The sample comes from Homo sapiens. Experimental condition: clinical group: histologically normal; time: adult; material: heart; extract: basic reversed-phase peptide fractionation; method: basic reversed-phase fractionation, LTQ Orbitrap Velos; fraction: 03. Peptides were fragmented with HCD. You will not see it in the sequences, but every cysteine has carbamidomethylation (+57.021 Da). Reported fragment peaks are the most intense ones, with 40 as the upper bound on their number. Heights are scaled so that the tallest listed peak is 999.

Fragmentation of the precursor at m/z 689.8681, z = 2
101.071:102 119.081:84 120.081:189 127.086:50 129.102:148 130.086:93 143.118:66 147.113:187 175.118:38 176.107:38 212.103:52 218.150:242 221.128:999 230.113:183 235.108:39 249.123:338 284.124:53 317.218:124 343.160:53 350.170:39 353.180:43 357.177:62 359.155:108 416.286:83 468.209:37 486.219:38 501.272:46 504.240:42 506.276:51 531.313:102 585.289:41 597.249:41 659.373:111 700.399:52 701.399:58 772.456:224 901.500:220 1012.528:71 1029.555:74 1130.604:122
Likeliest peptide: TFTQELQDVVAK
Confidence: 0.99
Elemental formula: C61H99N15O21
Calculated mass: 1377.7140 Da
Matched intensity: 85%
Species: Homo sapiens
Precursor neutral mass: 1377.722 Da
Stretches of unproven order: T1-F2
Identified fragments: a2 (221.128); b2 (249.123); y2 (218.150); y7 (772.456); y8 (901.500); immonium F (120.081); y1 (147.113); int(TQ) (230.113); y1-H2O (129.102); y3 (317.218); y10 (1130.604); y6 (659.373); int(TQE) (359.155); immonium Q (101.071); y5 (531.313); y1-NH3 (130.086); y4 (416.286); y9 (1029.555); y9-NH3 (1012.528); int(LQD) (357.177); int(QDV) (343.160); int(TQ-H2O) (212.103); y9-H2O^2+ (506.276); b3 (350.170); int(ELQD) (486.219)